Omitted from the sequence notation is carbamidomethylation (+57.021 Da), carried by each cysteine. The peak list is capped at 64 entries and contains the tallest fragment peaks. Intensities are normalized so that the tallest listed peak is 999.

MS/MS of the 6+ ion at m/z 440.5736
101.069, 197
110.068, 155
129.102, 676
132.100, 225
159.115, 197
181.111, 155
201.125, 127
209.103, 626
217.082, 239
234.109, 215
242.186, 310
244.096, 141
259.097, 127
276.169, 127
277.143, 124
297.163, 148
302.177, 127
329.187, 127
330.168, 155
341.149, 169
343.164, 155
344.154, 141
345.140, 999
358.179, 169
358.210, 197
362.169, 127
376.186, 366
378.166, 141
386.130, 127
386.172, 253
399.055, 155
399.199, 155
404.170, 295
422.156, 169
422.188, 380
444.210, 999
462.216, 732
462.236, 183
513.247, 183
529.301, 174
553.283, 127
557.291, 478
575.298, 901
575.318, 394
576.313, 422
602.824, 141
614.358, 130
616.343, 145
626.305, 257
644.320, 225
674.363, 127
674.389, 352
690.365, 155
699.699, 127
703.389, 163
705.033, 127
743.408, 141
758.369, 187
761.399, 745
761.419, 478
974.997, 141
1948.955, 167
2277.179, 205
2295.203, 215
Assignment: AHKSEVAHRFKDLGEENFKALVL
Assignment confidence: good, 90%
Modifications: none
Formula: C119H188N34O34
Error: -1.8 ppm
Bond coverage: 6 of 22
Neutral mass: 2637.398 Da
Residues whose order the peaks leave open: A1-H2, K3-E5, V6-K11, D12-N17, F18-A20, L21-V22
Identified fragments: 110.068 is immonium H, 132.100 is y1, 181.111 is a2, 209.103 is b2, 277.143 is b5^2+, 553.283 is b5, 674.363 is y12^2+, 974.997 is b17^2+, 1948.955 is b17, 2277.179 is b20-18, 2295.203 is b20

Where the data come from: The biological source of the sample is Homo sapiens. Sample details: material: citrate plasma; extract: peptides (anion exchange enrichment, C18 SPE); clinical group: SARS-CoV-2 negative control. These are peptides measured without any protease digest. Recorded on Q Exactive Plus.